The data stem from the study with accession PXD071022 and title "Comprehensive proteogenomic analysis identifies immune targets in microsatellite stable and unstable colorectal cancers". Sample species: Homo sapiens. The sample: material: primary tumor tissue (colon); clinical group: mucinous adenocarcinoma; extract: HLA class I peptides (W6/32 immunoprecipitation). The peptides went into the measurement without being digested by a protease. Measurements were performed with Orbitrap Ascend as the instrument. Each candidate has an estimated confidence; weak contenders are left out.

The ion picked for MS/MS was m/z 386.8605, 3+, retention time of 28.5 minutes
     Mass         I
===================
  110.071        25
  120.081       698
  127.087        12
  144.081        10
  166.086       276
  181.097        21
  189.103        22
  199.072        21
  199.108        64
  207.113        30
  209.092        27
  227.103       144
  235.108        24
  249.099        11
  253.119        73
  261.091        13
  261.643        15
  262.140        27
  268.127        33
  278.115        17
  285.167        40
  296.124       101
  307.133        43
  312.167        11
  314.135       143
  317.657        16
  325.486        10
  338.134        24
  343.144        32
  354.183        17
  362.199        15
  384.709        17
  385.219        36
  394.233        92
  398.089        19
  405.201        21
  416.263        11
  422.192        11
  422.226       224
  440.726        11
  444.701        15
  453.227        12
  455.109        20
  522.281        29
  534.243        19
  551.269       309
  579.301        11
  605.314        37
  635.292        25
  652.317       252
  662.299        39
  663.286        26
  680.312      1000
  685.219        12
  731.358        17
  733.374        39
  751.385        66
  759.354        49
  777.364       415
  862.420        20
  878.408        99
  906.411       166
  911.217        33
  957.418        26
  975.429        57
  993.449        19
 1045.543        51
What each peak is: Imm-F 120.08, y1 166.09, b6 751.39, b6-H2O 733.37, b5-H2O 605.31, b3 385.22, b4 522.28, Imm-H 110.07, b7-NH3 862.42, b4++ 261.64, b2-NH3++ 127.09, b5++ 312.17
Peptide matches: {"RLDHTQQNF": 0.99}
Mods: none
Molecular formula: C49H75N17O16
Theoretical neutral mass: 1157.5578 Da
Precursor mass error: +1.6 ppm
Explained intensity: 24%
Bond coverage: 5 of 8
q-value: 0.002
Species: Homo sapiens
Order not shown by the fragments: R1-D3, Q7-N8
Probably mixed in: RQHEEPESF, charge 3, m/z 386.85; its peaks: y2 253.12, b2 285.17, b3 422.23, b4 551.27, b5 680.31, b6 777.36, b7 906.41